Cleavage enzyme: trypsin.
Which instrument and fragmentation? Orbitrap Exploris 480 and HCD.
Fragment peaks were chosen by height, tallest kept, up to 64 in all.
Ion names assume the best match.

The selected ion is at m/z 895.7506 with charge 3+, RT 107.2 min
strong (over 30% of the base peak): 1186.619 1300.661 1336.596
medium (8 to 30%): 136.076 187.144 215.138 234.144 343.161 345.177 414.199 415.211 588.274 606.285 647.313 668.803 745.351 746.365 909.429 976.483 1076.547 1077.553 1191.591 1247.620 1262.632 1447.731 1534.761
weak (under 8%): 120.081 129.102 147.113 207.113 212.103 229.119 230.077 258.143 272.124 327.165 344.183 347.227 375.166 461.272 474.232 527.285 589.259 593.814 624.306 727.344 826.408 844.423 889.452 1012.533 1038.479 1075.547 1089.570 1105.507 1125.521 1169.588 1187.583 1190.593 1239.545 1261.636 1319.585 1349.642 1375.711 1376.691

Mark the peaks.
147.113 [y1]; 746.365 [y7]; 909.429 [y8]; 1038.479 [y9]; 1125.521 [y10]; 1239.545 [y11]; 1336.596 [y12]; 668.803 [y12++]; 215.138 [b2]; 344.183 [b3]; 415.211 [b4]; 745.351 [b7]; 844.423 [b8]; 1349.642 [b12]; 129.102 [y1-H2O]; 1319.585 [y12-NH3]; 727.344 [b7-H2O]; 826.408 [b8-H2O]; 187.144 [a2]; 343.161 [int IDN]; 375.166 [int NYP]; 136.076 [Imm-Y]

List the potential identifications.
TIEAMQAVIDNYPNSEYVDDAQAK
Chance of being right: 99%
Probable co-eluting peptide: TGVSFNPLSNQWNLSK/2 at m/z 896.46, with 234.144 [y2]; 258.143 [b3]; 345.177 [b4]; 347.227 [y3]; 461.272 [y4]; 606.285 [b6]; 889.452 [y7]; 976.483 [y8]; 1089.570 [y9]; 1186.619 [y10]; 1300.661 [y11]; 1447.731 [y12]; 1534.761 [y13]